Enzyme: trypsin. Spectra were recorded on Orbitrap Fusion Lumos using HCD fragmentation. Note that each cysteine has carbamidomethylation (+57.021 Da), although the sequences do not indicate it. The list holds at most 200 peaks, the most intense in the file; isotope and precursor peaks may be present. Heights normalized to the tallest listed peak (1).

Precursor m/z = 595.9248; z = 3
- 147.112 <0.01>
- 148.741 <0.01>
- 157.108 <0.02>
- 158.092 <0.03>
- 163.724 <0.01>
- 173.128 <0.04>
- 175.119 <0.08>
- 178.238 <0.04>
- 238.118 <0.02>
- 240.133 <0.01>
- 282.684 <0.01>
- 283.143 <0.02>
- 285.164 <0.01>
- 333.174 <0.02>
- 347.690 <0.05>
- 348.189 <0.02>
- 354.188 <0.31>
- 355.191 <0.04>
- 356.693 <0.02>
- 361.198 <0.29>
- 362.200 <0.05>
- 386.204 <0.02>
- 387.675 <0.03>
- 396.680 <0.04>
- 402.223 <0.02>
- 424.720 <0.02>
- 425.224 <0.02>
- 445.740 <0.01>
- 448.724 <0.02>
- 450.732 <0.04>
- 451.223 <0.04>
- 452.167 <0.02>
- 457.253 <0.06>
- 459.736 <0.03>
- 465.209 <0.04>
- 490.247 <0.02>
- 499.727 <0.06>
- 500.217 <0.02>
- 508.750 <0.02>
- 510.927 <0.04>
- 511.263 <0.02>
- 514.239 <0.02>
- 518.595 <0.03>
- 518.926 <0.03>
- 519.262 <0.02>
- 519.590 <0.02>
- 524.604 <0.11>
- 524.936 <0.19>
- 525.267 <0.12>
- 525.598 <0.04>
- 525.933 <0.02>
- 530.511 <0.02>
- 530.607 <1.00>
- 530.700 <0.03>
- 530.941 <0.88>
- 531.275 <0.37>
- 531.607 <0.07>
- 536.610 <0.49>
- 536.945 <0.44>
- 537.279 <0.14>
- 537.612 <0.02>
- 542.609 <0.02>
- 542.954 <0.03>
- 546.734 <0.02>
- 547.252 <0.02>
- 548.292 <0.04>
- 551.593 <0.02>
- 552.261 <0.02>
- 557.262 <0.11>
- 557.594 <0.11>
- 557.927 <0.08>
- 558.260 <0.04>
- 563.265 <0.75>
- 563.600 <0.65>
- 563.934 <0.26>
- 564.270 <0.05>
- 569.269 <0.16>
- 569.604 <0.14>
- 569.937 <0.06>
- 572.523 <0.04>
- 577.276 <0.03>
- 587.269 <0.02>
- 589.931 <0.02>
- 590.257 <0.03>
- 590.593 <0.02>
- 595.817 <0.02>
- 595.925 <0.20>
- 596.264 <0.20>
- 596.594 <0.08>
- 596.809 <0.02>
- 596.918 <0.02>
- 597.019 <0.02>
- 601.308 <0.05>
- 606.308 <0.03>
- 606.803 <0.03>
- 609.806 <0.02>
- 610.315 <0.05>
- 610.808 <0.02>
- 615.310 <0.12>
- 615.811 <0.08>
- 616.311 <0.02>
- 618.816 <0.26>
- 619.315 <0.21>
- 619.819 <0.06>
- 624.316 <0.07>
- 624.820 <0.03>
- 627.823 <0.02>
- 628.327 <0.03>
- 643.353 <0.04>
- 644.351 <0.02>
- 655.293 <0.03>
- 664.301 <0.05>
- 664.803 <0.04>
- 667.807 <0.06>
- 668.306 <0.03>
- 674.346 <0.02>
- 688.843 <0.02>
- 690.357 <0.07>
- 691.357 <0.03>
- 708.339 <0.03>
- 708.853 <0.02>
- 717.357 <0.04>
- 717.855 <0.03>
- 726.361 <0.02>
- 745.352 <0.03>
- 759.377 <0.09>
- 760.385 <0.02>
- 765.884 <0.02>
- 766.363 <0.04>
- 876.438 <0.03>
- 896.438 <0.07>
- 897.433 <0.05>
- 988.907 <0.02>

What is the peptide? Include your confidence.
RGAS[+79.9663]PSRHS[+79.9663]ISEWR
Confidence: 98%

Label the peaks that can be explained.
y1-H2O = 157.11, y1-NH3 = 158.09, y1 = 175.12, b3 = 285.16, b7-H3PO4^2 = 347.69, b7-H3PO4^2 isotope = 348.19, b4-H3PO4 = 354.19, b4-H3PO4 isotope = 355.19, y2 = 361.20, y2 isotope = 362.20, b7-H2O^2 = 387.68, b7^2 = 396.68, y7-H3PO4^2 = 448.72, b4 = 452.17, b8^2 = 465.21, y3 = 490.25, b9-H3PO4^2 = 499.73, parent-H3PO4^3 = 563.27, parent-H3PO4^3 isotope = 563.60, parent-H3PO4^3 2nd isotope = 563.93, parent-H3PO4^3 3rd isotope = 564.27, y4 = 577.28, parent-H2O^3 = 589.93, parent-NH3^3 = 590.26, parent-NH3^3 isotope = 590.59, parent^3 = 595.93, parent^3 isotope = 596.26, parent^3 2nd isotope = 596.59, y10-H3PO4^2 = 618.82, y10-H3PO4^2 isotope = 619.32, y10-H3PO4^2 2nd isotope = 619.82, b12-H3PO4^2 = 664.30, b12-H3PO4^2 isotope = 664.80, y10^2 = 667.81, y10^2 isotope = 668.31, y5 = 690.36, y5 isotope = 691.36, y6-H3PO4 = 759.38, y6-H3PO4 isotope = 760.39, y7-H3PO4 = 896.44, y7-H3PO4 isotope = 897.43

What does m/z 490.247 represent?
m/z 490.247 is y3: the last 3 residues (EWR), charge 1+.

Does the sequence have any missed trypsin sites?
Number missed: 2, directly after R1 and R7.

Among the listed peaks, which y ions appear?
y1, y2, y3, y4, y5 and y10.